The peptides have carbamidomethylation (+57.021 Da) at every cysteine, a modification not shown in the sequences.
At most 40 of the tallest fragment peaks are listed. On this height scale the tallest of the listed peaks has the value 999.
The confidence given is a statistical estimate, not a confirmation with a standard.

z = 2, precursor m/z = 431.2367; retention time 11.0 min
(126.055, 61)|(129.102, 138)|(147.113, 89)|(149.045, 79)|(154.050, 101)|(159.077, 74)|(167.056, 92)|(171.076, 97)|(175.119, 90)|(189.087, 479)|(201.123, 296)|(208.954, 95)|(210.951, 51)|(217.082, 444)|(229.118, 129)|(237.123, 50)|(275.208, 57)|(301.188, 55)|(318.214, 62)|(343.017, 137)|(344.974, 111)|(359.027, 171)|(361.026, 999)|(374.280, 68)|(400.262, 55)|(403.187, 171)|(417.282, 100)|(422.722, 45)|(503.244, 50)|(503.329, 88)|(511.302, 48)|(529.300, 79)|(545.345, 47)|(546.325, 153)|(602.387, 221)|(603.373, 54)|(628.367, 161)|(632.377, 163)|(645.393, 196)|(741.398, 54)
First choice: SEVEVK[Carbamyl]K (confidence 90%)
Cleavages seen: 5 of 6
Measured neutral mass: 860.459 Da
Order not fixed by the main ion series: S1-E2
Interpreted peaks: {"y1": 147.113, "y2": 318.214, "y3": 417.282, "y4": 546.325, "y5": 645.393, "b2": 217.082, "y1-H2O": 129.102, "y2-NH3": 301.188, "y4-NH3": 529.300, "y5-NH3": 628.367, "a2": 189.087, "precursor-NH3 2+": 422.722}

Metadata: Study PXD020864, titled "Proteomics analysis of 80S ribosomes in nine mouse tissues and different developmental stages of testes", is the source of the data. The sample originates from Mus musculus. The sample: material: liver; time: adult; extract: 80S ribosome (monosome) proteins. Digestion enzyme: trypsin. Fragmentation by HCD; spectra measured on Orbitrap Fusion Lumos.